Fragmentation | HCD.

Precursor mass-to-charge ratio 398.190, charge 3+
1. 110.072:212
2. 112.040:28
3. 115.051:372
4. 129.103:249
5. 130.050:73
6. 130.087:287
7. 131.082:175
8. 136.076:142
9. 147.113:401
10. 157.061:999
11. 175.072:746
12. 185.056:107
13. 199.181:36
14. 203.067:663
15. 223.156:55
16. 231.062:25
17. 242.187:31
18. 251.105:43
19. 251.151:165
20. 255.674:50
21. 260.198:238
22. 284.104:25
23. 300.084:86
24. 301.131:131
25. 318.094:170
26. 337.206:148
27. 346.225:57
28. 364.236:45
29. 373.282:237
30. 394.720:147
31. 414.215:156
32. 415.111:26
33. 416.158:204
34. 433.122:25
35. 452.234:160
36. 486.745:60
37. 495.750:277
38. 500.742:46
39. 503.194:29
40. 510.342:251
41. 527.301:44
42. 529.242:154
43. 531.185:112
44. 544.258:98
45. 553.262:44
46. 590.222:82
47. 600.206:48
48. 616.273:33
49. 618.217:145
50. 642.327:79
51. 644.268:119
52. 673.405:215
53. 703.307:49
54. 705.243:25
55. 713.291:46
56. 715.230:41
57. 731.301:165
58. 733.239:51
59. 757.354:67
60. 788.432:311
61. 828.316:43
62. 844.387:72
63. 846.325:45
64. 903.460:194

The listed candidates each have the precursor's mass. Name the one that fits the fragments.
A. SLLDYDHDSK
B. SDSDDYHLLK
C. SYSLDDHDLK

(B)
Per candidate, the matched b and y ions number 4 for A, 14 for B and 4 for C.

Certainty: 99%
Peaks accounted for: 110.072 -> immonium H; 129.103 -> y1-H2O; 130.087 -> y1-NH3; 136.076 -> immonium Y; 147.113 -> y1; 175.072 -> a2; 185.056 -> b2-H2O; 203.067 -> b2; 223.156 -> int. HL-CO; 231.062 -> int. DD; 242.187 -> y2-H2O; 251.151 -> int. HL; 255.674 -> y4^2; 260.198 -> y2; 300.084 -> int. DSD-H2O; 301.131 -> int. YH; 318.094 -> int. DSD; 337.206 -> y5^2; 364.236 -> int. HLL; 373.282 -> y3; 394.720 -> y6^2; 414.215 -> int. YHL; 416.158 -> int. DYH; 433.122 -> int. DSDD; 452.234 -> y7^2; 486.745 -> y8-H2O^2; 495.750 -> y8^2; 510.342 -> y4; 527.301 -> int. YHLL; 529.242 -> int. DYHL; 531.185 -> int. DDYH; 544.258 -> y9-H2O^2; 553.262 -> y9^2; 673.405 -> y5; 788.432 -> y6; 903.460 -> y7